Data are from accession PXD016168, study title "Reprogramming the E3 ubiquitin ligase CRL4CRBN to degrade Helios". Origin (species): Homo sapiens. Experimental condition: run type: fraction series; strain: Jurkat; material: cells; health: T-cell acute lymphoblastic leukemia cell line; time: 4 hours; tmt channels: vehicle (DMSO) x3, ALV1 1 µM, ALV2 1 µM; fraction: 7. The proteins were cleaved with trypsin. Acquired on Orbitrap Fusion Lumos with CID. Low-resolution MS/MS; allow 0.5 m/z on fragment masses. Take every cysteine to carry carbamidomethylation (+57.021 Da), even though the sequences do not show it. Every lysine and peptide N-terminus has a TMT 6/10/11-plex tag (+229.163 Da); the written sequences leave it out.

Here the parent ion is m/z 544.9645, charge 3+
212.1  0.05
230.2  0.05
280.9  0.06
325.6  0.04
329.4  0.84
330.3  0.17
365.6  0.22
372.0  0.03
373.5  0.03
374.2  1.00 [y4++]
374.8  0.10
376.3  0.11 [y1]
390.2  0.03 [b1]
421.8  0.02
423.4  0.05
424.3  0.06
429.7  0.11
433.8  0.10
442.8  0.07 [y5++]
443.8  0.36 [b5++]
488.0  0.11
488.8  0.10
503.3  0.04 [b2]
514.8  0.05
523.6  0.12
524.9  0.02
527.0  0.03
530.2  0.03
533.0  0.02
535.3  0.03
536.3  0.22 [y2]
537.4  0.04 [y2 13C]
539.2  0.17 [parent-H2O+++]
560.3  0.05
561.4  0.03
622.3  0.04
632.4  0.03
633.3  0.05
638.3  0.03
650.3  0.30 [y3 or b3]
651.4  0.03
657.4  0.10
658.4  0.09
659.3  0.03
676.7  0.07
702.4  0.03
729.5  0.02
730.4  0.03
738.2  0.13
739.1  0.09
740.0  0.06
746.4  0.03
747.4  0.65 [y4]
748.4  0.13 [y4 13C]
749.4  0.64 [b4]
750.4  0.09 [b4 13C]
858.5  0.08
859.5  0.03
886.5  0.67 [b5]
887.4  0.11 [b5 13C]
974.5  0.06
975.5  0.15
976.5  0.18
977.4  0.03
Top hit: CLFVHPNCK
P(correct): 99%
Modified residues: only the fixed ones
Monoisotopic mass: 1631.8682 Da
Precursor mass error: +2.1 ppm
Intensity explained: 54%
Backbone bonds with an ion: 6 of 8
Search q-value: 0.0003
Organism: Homo sapiens
Precursor neutral mass: 1631.872 Da
Residues whose order the peaks leave open: F3-V4, P6-N7